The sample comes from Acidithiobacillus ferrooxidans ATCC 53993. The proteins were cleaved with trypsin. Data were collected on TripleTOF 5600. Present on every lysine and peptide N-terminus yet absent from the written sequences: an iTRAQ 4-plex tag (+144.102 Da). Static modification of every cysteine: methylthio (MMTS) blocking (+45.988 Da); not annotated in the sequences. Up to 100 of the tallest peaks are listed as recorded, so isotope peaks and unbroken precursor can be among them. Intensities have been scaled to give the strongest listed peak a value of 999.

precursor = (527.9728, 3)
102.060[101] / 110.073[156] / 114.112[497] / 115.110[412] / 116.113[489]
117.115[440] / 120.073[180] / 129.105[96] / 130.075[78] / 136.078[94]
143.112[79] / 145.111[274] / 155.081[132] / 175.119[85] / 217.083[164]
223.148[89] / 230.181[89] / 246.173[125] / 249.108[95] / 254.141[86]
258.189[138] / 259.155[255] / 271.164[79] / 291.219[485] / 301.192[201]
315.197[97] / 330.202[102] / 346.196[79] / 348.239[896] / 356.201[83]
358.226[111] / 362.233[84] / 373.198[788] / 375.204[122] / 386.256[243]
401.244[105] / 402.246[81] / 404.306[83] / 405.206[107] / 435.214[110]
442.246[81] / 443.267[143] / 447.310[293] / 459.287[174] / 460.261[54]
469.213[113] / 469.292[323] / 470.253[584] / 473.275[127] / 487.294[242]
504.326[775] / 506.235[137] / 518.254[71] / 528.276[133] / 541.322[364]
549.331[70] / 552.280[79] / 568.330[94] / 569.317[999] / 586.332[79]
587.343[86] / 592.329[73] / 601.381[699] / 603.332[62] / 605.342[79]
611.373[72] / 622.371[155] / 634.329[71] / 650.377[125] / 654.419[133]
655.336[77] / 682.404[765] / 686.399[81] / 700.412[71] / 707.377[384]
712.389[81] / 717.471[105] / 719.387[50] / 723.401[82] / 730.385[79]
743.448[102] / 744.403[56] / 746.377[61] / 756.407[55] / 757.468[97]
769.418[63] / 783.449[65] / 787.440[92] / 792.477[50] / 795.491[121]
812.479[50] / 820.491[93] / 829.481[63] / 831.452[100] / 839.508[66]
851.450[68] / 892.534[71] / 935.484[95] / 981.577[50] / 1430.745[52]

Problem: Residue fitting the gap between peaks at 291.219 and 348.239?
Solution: The match is glycine (G): gap 57.020, residue mass 57.021.

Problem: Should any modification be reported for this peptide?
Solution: The answer is no.

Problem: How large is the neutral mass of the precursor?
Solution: 1580.897 Da, obtained as 3 × (m/z − 1.00728).

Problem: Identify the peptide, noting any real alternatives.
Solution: NNPVLIGEPGVGK (99%)

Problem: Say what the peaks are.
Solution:
* 114.112 = tag reporter
* 115.110 = tag reporter
* 116.113 = tag reporter
* 117.115 = tag reporter
* 145.111 = tag ion
* 155.081 = int(PG)
* 259.155 = b1+
* 291.219 = y1+
* 301.192 = y5++
* 348.239 = y2+
* 373.198 = b2+
* 442.246 = a3+
* 447.310 = y3+
* 470.253 = b3+
* 487.294 = y4-NH3+
* 504.326 = y4+
* 541.322 = a4+
* 552.280 = b4-NH3+
* 569.317 = b4+
* 601.381 = y5+
* 682.404 = b5+
* 769.418 = y7-H2O+
* 787.440 = y7+
* 795.491 = b6+

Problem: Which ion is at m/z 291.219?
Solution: m/z: 291.219 | Ion: y1+ | Description: the last residue (K), charge 1+

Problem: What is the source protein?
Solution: Chaperone protein ClpB (clpB, A0A2W1KKW6), residues 200 to 212.